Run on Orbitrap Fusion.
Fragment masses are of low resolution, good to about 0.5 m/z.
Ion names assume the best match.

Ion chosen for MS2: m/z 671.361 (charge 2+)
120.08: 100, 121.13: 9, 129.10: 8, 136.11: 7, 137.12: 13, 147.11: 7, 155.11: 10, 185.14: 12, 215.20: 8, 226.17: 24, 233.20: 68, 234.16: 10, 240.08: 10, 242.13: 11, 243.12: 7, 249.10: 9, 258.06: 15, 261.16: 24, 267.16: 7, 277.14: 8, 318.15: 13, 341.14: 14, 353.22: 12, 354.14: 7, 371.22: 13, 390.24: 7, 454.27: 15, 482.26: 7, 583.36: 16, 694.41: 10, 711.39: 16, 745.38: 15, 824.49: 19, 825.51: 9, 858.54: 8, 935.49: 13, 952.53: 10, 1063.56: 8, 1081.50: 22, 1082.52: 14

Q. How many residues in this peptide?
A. It contains 11 residues.

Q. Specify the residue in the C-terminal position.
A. K = lysine.

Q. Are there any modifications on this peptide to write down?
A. Yes. Mods: a heavy SILAC label on K11.

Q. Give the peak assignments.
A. a2 = 233.20; b2 = 261.16; y2 = 226.17; y9 = 1081.50; y7 = 824.49; y6 = 711.39; y5 = 583.36; y4 = 454.27; y9 13C = 1082.52; y3 = 341.14; y1-H2O = 137.12; y8-NH3 = 935.49; y8 = 952.53; y6-NH3 = 694.41; y1 = 155.11; y7 13C = 825.51; y9-H2O = 1063.56; b3 = 390.24

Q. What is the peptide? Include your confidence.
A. FLEQLQELDAK(+8)
Confidence: 99%